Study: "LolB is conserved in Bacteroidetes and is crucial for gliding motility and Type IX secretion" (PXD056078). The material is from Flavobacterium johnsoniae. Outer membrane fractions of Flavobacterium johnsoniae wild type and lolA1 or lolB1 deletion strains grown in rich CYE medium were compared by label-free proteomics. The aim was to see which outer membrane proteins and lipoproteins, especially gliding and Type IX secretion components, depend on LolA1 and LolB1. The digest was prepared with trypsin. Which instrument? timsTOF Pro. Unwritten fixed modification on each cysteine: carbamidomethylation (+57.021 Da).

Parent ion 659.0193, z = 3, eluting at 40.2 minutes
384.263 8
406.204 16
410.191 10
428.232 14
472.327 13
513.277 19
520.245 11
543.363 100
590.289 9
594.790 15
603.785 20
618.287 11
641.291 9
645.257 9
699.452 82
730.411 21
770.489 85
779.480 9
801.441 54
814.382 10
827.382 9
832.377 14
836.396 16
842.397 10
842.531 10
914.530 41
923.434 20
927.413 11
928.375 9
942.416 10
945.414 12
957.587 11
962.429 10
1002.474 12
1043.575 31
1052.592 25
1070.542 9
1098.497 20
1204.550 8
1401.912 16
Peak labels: 472.327 [y4], 543.363 [y5], 699.452 [y7], 770.489 [y8], 836.396 [b8], 923.434 [b9], 384.263 [y3-NH3], 428.232 [b4-H2O], 1002.474 [b10-H2O]
Rank 1: FLQGTSMASPNAAGVAALIR
Estimated probability: 0.90
Molecular formula: C86H143N25O26S
Error: +0.2 ppm
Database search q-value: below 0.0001
Protein match: Subtilase family protein (SAMN05444388_101751, A0A1M5H8U8)
Position in protein: 457-476
Measured neutral mass: 1974.036 Da
Residues the ladder does not order: F1-A8, P10-A12, G14-V15, A17-R20